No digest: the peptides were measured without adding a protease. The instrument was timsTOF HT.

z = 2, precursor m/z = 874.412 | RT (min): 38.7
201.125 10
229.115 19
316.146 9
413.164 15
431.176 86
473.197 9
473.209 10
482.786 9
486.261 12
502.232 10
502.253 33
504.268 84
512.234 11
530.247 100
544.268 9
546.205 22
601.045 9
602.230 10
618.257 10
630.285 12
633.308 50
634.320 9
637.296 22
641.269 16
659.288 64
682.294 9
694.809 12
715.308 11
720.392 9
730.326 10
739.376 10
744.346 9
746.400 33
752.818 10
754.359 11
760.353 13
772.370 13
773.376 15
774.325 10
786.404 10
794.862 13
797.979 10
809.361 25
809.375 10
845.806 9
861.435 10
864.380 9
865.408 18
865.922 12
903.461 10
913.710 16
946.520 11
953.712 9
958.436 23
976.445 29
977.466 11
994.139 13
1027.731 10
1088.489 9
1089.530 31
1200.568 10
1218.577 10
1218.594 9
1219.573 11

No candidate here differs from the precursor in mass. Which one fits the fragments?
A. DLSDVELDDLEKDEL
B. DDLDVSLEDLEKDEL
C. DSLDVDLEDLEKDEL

Candidate A. How many b and y ions does each candidate match? 15 for A, 5 for B and 10 for C.

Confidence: 0.99
Peak identities:
y4: 504.268
y5: 633.308
y6: 746.400
y7: 861.435
y8: 976.445
y9: 1089.530
y10: 1218.577
y13++: 760.353
b2: 229.115
b3: 316.146
b4: 431.176
b5: 530.247
b6: 659.288
b7: 772.370
b13++: 744.346
y4-H2O: 486.261
y8-H2O: 958.436
y10-H2O: 1200.568
b4-H2O: 413.164
b5-H2O: 512.234
b6-H2O: 641.269
b7-H2O: 754.359
a2: 201.125
a5: 502.253
precursor-H2O++: 865.408
y10 M+1: 1219.573